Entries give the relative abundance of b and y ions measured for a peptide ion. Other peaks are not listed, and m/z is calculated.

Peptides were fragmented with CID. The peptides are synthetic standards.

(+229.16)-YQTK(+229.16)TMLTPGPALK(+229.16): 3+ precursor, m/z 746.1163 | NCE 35
329.228	30	y4++
376.276	110	y1
393.234	10	b1
406.266	110	y6++
456.789	10	y7++
489.360	70	y2
490.302	50	b4++
513.331	20	y8++
540.826	60	b5++
560.397	20	y3
606.347	200	b6++
629.376	20	y10++
657.450	110	y4
662.889	270	b7++
713.412	999	b8++
714.471	140	y5
790.450	110	b10++
808.005	10	y11++
811.524	500	y6
858.528	20	y12++
874.495	40	b12++
912.572	80	y7
922.558	40	y13++
931.036	40	b13++
1025.656	40	y8
1156.696	10	y9
1257.744	20	y10
1324.770	20	b7
1425.818	60	b8

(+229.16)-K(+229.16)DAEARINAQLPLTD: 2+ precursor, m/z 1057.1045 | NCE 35
445.229	80	y4
558.313	40	y5
587.428	130	b1
621.882	10	b7++
670.862	70	y12++
678.904	90	b8++
702.455	769	b2
706.381	30	y13++
714.422	90	b9++
757.409	30	y7
773.492	70	b3
778.451	689	b10++
834.994	999	b11++
883.520	250	b12++
902.535	390	b4
940.062	310	b13++
973.572	50	b5
990.586	270	b14++
1129.673	60	b6
1140.637	40	y10
1211.674	410	y11
1242.757	30	b7
1340.717	40	y12
1356.800	50	b8
1411.754	529	y13
1427.837	50	b9
1526.781	100	y14
1555.896	90	b10
1668.980	200	b11

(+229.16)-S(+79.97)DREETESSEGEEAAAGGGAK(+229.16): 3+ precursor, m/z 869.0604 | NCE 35
345.211	40	y6++
376.276	230	y1
380.729	20	y7++
447.313	110	y2
463.695	10	b5++
480.769	20	y9++
504.334	180	y3
545.291	20	y10++
561.356	360	y4
573.801	200	y11++
618.377	939	y5
622.256	20	b8++
638.323	20	y12++
668.297	20	b3
681.839	290	y13++
689.414	709	y6
725.355	40	y14++
730.293	210	b10++
758.804	60	b11++
760.451	529	y7
789.876	160	y15++
797.339	100	b4
823.325	260	b12++
831.489	999	y8
840.400	190	y16++
887.846	190	b13++
904.921	40	y17++
923.365	350	b14++
958.883	519	b15++
960.531	200	y9
994.402	509	b16++
1022.913	130	b17++
1047.493	40	y19++
1051.423	110	b18++
1079.934	90	b19++
1089.574	50	y10
1105.006	30	y20++
1115.453	200	b20++
1146.595	200	y11
1275.638	20	y12
1362.670	100	y13
1459.579	10	b10
1578.745	20	y15

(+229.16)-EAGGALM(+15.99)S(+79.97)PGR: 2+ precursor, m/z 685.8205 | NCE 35
329.193	999	y3
359.213	120	b1
414.178	10	y7++
430.250	100	b2
442.688	10	y8++
487.271	40	b3
496.192	40	y4
506.718	20	y10++
544.293	90	b4
615.330	150	b5
643.227	110	y5
728.414	150	b6
756.311	40	y6
827.348	30	y7
875.449	80	b7
884.370	50	y8
941.391	60	y9
1012.428	90	y10
1042.448	30	b8
1196.522	90	b10

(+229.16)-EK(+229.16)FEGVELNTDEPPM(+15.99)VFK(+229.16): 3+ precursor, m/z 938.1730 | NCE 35
359.213	20	b1
376.276	90	y1
433.754	40	y5++
482.280	569	y6++
496.794	70	b4++
523.344	180	y2
525.305	20	b5++
622.413	80	y3
639.361	270	b7++
654.839	20	y9++
695.903	80	b8++
716.471	10	b2
752.924	160	b9++
769.448	30	y4
803.448	100	b10++
860.962	709	b11++
863.539	90	b3
866.501	110	y5
882.458	40	y13++
910.969	160	y14++
925.483	999	b12++
963.553	380	y6
974.009	50	b13++
975.490	20	y15++
992.582	40	b4
1049.024	10	y16++
1092.596	150	y7
1096.053	50	b15++
1145.588	80	b16++
1148.672	70	b6
1207.623	70	y8
1219.122	100	b17++
1227.653	10	y17++
1277.714	50	b7
1308.671	30	y9
1390.798	50	b8
1422.714	20	y10
1504.841	10	b9
1720.916	50	b11
1820.930	10	y14
1849.958	140	b12

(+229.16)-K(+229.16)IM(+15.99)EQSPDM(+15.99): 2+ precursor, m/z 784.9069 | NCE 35
281.080	20	y2
378.133	170	y3
465.165	90	y4
488.799	40	b4++
552.828	110	b5++
587.428	100	b1
593.224	20	y5
596.344	340	b6++
644.870	10	b7++
700.512	70	b2
702.384	999	b8++
847.548	40	b3
869.302	10	y7
976.590	60	b4
982.386	10	y8
1104.649	110	b5
1191.681	250	b6

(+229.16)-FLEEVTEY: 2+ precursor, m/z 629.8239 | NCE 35
182.081	16	y1
311.124	33	y2
412.171	98	y3
490.323	999	b2
511.240	33	y4
619.365	16	b3
748.408	49	b4
847.476	279	b5
948.524	164	b6
1077.567	164	b7

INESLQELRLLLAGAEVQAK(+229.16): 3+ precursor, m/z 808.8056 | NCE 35
288.189	27	y3++
337.724	13	y4++
357.177	40	b3
376.276	526	y1
402.245	27	y5++
447.313	364	y2
466.274	27	y7++
501.793	40	y8++
542.293	67	b9++
557.293	81	b5
558.335	108	y9++
575.371	378	y3
598.835	81	b10++
614.877	40	y10++
655.377	149	b11++
671.419	95	y11++
674.440	257	y4
685.352	135	b6
711.919	67	b12++
747.438	189	b13++
749.469	122	y12++
775.949	999	b14++
814.394	27	b7
870.533	95	y14++
874.520	67	y6
875.989	459	b16++
925.523	310	b17++
927.478	149	b8
931.541	175	y7
934.562	95	y15++
989.552	459	b18++
991.104	270	y16++
1002.578	108	y8
1025.071	526	b19++
1034.620	95	y17++
1083.579	67	b9
1099.141	108	y18++
1115.662	67	y9
1156.163	13	y19++
1228.746	27	y10
1309.747	27	b11
1422.832	54	b12
1493.869	54	b13
1550.890	27	b14

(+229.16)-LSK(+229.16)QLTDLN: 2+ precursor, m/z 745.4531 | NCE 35
343.254	30	b1
430.286	10	b2
458.305	80	b4++
514.847	110	b5++
565.371	70	b6++
574.330	30	y8++
575.304	20	y5
622.884	999	b7++
679.426	210	b8++
787.544	20	b3
915.603	20	b4
1028.687	10	b5
1147.652	30	y8
1244.761	10	b7